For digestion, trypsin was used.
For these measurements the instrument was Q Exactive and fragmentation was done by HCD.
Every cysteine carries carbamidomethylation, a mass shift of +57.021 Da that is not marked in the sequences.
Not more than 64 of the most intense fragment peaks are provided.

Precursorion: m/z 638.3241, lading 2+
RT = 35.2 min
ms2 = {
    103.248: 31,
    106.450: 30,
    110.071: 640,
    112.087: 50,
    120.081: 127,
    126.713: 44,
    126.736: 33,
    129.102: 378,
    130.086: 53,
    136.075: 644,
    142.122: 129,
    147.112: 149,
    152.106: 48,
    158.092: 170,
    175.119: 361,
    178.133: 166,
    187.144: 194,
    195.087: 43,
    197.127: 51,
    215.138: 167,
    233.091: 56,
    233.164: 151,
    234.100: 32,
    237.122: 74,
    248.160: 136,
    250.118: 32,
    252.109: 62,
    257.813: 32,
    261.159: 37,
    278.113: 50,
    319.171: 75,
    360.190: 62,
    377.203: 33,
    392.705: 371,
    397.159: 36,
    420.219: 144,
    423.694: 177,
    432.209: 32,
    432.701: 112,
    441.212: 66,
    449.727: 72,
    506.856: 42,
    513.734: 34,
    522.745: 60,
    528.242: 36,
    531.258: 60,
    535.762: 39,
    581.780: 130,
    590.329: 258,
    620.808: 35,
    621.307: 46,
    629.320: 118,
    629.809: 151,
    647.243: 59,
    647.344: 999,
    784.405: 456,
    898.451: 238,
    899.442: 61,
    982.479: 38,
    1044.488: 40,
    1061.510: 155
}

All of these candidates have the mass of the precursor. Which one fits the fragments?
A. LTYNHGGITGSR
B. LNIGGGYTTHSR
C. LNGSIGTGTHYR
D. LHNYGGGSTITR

Option A, LTYNHGGITGSR.

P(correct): 99%
Identified fragments: Imm-H at 110.071, Imm-R-NH3 at 112.087, Imm-Y at 136.075, y1-NH3 at 158.092, y1 at 175.119, a2 at 187.144, int. HG at 195.087, b2-H2O at 197.127, b2 at 215.138, int. YN-CO at 250.118, int. NH at 252.109, int. YN at 278.113, y3 at 319.171, b3-H2O at 360.190, y8++ at 392.705, y4 at 420.219, y9-NH3++ at 441.212, y9++ at 449.727, y10-NH3++ at 522.745, y10++ at 531.258, y11++ at 581.780, y6 at 590.329, precursor-H2O++ at 629.320, precursor-NH3++ at 629.809, y7 at 647.344, y8 at 784.405, y9 at 898.451, y10-NH3 at 1044.488, y10 at 1061.510